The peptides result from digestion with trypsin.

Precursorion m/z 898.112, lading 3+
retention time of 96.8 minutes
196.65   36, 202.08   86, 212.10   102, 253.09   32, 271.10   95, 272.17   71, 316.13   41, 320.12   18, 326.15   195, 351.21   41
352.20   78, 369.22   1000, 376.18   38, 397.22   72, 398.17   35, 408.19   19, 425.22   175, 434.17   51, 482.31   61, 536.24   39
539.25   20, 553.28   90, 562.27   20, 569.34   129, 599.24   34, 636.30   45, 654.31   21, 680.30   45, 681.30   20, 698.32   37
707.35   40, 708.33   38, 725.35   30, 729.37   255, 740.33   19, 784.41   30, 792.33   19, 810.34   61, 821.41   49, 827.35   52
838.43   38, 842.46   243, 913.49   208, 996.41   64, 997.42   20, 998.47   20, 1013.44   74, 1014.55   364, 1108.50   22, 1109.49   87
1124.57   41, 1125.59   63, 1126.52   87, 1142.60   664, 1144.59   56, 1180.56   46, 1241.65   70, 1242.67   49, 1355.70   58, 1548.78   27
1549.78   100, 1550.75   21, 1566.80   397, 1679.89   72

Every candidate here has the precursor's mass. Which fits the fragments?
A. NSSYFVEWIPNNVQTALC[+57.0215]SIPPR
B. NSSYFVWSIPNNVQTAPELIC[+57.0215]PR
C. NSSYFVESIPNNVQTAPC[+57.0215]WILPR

Result: A, NSSYFVEWIPNNVQTALC[+57.0215]SIPPR.

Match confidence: almost certain, 99%
Peak annotations:
202.08 b2
212.10 int. PN
271.10 b3-H2O
272.17 y2
316.13 int. EW
326.15 int. PNN
351.21 y3-H2O
352.20 y3-NH3
369.22 y3
376.18 int. FVE
398.17 int. SYF
425.22 int. PNNV
434.17 b4-H2O
482.31 y4
539.25 int. YFVE
553.28 int. PNNVQ
562.27 int. FVEW
569.34 y5
599.24 b5
680.30 b6-H2O
681.30 b6-NH3
698.32 b6
729.37 y6
810.34 b7-NH3
827.35 b7
842.46 y7
913.49 y8
996.41 b8-NH3
1013.44 b8
1014.55 y9
1108.50 b9-H2O
1109.49 b9-NH3
1124.57 y10-H2O
1125.59 y10-NH3
1126.52 b9
1142.60 y10
1241.65 y11
1355.70 y12
1548.78 y14-H2O
1549.78 y14-NH3
1550.75 b13
1566.80 y14
1679.89 y15